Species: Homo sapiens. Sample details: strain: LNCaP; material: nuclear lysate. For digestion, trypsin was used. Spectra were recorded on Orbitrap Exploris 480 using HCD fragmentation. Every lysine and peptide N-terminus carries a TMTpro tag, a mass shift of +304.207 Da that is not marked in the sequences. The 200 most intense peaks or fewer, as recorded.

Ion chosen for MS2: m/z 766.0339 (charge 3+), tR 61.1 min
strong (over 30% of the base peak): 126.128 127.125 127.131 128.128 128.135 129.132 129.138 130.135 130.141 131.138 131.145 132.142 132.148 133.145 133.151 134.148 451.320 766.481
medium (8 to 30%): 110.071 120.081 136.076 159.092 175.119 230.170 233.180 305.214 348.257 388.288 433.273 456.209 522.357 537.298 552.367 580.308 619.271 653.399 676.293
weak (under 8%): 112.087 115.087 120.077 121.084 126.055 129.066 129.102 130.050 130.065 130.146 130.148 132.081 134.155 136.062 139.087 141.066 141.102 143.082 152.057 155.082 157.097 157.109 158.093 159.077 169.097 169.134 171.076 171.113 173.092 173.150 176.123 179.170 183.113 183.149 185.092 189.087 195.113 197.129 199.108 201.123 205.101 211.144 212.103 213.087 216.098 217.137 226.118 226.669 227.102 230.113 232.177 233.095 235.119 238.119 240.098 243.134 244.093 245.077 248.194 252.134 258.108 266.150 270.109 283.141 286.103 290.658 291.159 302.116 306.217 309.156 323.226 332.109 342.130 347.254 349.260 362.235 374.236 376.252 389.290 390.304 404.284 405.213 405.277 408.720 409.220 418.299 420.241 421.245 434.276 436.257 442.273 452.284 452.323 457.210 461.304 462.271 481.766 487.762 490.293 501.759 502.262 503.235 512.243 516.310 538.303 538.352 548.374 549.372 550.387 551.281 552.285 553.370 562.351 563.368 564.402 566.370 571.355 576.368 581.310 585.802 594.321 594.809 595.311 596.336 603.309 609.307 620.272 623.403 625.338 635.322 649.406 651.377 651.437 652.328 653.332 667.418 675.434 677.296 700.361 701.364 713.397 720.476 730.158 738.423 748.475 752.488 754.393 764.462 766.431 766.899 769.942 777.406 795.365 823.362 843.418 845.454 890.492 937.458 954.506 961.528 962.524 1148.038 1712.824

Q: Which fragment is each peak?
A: [(451.320, "y1 +K"), (552.367, "y2 +T"), (623.403, "y3 +A"), (954.506, "y6 +SDE"), (456.209, "b1 +C(triox)"), (619.271, "b2 +Y"), (676.293, "b3 +G"), (823.362, "b4 +F"), (795.365, "a4"), (332.109, "internal-SDE"), (405.213, "internal-GFVT"), (120.081, "immonium F"), (136.076, "immonium Y"), (305.214, "intact tag"), (126.128, "reporter ion"), (127.125, "reporter ion"), (127.131, "reporter ion"), (128.128, "reporter ion"), (128.135, "reporter ion"), (129.132, "reporter ion"), (129.138, "reporter ion"), (130.135, "reporter ion"), (130.141, "reporter ion"), (130.146, "reporter ion"), (130.148, "reporter ion"), (131.138, "reporter ion"), (131.145, "reporter ion"), (132.142, "reporter ion"), (132.148, "reporter ion"), (133.145, "reporter ion"), (133.151, "reporter ion"), (134.148, "reporter ion"), (134.155, "reporter ion"), (121.084, "immonium F isotope"), (306.217, "intact tag isotope"), (452.323, "y1 isotope"), (457.210, "b1 isotope"), (553.370, "y2 isotope"), (620.272, "b2 isotope"), (677.296, "b3 isotope")]

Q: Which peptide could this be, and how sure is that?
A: C(triox)YGFVTMSTSDEATK, probable